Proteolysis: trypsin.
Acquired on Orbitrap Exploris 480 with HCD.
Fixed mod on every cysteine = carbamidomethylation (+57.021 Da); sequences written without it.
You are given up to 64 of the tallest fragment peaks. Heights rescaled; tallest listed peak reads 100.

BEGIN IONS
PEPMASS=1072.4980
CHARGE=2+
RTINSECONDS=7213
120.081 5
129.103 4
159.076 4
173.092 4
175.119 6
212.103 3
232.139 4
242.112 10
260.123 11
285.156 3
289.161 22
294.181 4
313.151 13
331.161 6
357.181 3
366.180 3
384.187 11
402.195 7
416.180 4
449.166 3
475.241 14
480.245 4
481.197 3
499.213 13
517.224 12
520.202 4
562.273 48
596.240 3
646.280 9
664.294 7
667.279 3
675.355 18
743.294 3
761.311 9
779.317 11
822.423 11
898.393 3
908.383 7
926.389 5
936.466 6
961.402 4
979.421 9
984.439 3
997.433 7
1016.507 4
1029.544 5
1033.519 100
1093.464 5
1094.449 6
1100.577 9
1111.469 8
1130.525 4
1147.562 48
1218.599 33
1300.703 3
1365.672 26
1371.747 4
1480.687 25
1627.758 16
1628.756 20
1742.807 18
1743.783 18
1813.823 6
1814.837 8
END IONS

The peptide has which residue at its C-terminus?
That is arginine (R).

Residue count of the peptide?
Peptide length = 20 residues.

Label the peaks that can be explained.
120.081 → Imm-F
159.076 → b2+
173.092 → internal-TA
175.119 → y1+
212.103 → internal-NP
232.139 → y2+
242.112 → b3-H2O+
260.123 → b3+
289.161 → y3+
313.151 → b4-H2O+
331.161 → b4+
384.187 → b5-H2O+
402.195 → b5+
449.166 → internal-ADFD
475.241 → y4+
499.213 → b6-H2O+
517.224 → b6+
562.273 → y5+
646.280 → b7-H2O+
664.294 → b7+
675.355 → y6+
761.311 → b8-H2O+
779.317 → b8+
822.423 → y7+
898.393 → a9+
908.383 → b9-H2O+
926.389 → b9+
936.466 → y8+
979.421 → b10-H2O+
997.433 → b10+
1033.519 → y9+
1093.464 → b11-H2O+
1094.449 → b11-NH3+
1111.469 → b11+
1130.525 → y10-NH3+
1147.562 → y10+
1218.599 → y11+
1365.672 → y12+
1480.687 → y13+
1627.758 → y14+
1628.756 → y14+ isotope
1742.807 → y15+
1813.823 → y16+
1814.837 → y16+ isotope

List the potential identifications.
TGTAADFDFANPNFISWGGR
Reliability: 99%

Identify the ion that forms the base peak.
Assignment for m/z 1033.519: y9+, i.e. the last 9 residues (PNFISWGGR), charge 1+.